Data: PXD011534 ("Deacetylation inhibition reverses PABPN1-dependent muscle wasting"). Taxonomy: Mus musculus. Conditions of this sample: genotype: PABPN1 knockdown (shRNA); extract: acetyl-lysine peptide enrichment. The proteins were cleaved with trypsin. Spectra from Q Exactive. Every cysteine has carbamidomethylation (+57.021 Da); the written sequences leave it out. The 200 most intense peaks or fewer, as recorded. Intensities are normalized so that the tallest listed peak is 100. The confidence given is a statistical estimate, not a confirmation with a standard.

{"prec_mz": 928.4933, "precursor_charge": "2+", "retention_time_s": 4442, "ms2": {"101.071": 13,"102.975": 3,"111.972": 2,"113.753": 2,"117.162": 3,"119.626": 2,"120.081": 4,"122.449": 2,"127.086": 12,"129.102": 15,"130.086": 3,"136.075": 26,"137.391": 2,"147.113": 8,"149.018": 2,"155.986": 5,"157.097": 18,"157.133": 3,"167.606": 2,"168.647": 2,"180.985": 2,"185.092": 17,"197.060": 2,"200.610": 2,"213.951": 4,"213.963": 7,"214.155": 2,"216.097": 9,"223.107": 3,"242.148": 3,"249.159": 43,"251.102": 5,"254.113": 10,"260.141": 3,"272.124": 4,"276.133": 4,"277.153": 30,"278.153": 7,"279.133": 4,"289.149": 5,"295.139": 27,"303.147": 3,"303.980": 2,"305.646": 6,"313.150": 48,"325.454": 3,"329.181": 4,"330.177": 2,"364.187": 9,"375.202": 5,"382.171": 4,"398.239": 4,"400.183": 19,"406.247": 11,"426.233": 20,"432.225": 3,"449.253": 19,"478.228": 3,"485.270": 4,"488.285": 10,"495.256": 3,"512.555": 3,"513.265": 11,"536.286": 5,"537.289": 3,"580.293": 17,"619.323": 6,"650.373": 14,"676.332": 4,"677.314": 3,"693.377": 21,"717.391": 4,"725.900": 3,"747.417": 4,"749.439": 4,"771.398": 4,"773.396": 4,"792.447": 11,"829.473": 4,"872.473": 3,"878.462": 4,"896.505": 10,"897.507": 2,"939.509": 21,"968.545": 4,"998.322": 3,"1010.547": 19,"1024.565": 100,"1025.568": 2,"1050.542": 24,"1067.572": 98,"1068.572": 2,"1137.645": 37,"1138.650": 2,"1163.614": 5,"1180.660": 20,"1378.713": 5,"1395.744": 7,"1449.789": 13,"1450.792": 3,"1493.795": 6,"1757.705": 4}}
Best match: LYSPSQIGAFVLMK(+43.01)MK, probability 0.90
PTMs: carbamylation on K14; Molecular formula: C85H138N20O22S2; Theoretical neutral mass: 1854.9736 Da; Explained intensity: 63%; Backbone bonds with an ion: 13 of 15; Protein: Stress-70 protein, mitochondrial (Hspa9, P38647); Organism: Mus musculus; Neutral mass: 1854.972 Da
Annotation:
101.071 → Imm-Q
120.081 → Imm-F
129.102 → y1-18
130.086 → y1-17
136.075 → Imm-Y
147.113 → y1
157.097 → int SP-28
185.092 → int SP
214.155 → int QI-28
216.097 → int SQ
223.107 → int YS-28
242.148 → int QI
249.159 → a2
251.102 → int YS
254.113 → int SPS-18
260.141 → y2-18
272.124 → int SPS
276.133 → int GAF
277.153 → b2
278.153 → y2
295.139 → int PSQ-18
303.147 → int MK(+43.01)
313.150 → int PSQ
329.181 → int SQI
364.187 → b3
375.202 → int GAFV
400.183 → int SPSQ
426.233 → int PSQI
432.225 → y3-17
449.253 → y3
580.293 → y4
676.332 → b6
693.377 → y5
771.398 → b7-18
792.447 → y6
939.509 → y7
1010.547 → y8
1050.542 → y9-17
1067.572 → y9
1068.572 → y9 M+1
1163.614 → b11
1180.660 → y10
1378.713 → y12-17
1395.744 → y12